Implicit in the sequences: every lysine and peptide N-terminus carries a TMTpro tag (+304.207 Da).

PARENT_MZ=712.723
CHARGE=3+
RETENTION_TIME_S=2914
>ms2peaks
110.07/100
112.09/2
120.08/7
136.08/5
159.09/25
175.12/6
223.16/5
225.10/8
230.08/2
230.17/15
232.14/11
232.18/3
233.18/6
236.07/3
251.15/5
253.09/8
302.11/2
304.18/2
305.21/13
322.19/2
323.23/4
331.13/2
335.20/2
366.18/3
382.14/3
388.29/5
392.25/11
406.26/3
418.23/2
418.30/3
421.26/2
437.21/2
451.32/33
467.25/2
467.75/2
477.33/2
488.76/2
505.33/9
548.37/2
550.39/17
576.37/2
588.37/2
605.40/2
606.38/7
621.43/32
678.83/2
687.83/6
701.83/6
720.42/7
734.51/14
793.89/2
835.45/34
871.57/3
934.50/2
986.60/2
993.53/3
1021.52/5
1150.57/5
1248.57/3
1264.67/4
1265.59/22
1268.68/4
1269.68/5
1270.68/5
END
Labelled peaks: 451.32: y1 +K, 550.39: y2 +V, 621.43: y3 +A, 734.51: y4 +L, 871.57: y5 +H, 986.60: y6 +D, 392.25: b1 +S, 505.33: b2 +L, 606.38: b3 +T, 720.42: b4 +N, 835.45: b5 +D, 1021.52: b6 +W, 1150.57: b7 +E, 1265.59: b8 +D, 701.83: b9++ +H, 793.89: b11++ +LA, 588.37: b3-H2O, 1248.57: b8-NH3, 477.33: a2, 993.53: a6, 223.16: int. HL-CO, 225.10: int. DH-CO, 230.08: int. ND, 251.15: int. HL, 253.09: int. DH, 302.11: int. DW, 322.19: int. HLA, 331.13: int. TND, 366.18: int. DHL, 382.14: int. EDH, 421.26: int. HLAV, 437.21: int. DHLA, 110.07: immonium H, 159.09: immonium W, 305.21: intact tag
Proposed peptide: SLTNDWEDHLAVK
Assignment confidence: 99%
Modifications: only the fixed ones
Molecular formula: C83[13C]14H152N20[15N]4O29
Monoisotopic mass: 2135.1508 Da
Backbone bonds with an ion: 12 of 12
Observed mass: 2135.147 Da
Stretches of unproven order: none

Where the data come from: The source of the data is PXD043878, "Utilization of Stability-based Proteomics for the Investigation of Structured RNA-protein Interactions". Origin (species): Homo sapiens. Experimental condition: strain: LNCaP; material: nuclear lysate. The proteins were cleaved with trypsin. Acquisition details: instrument Orbitrap Exploris 480, fragmentation HCD.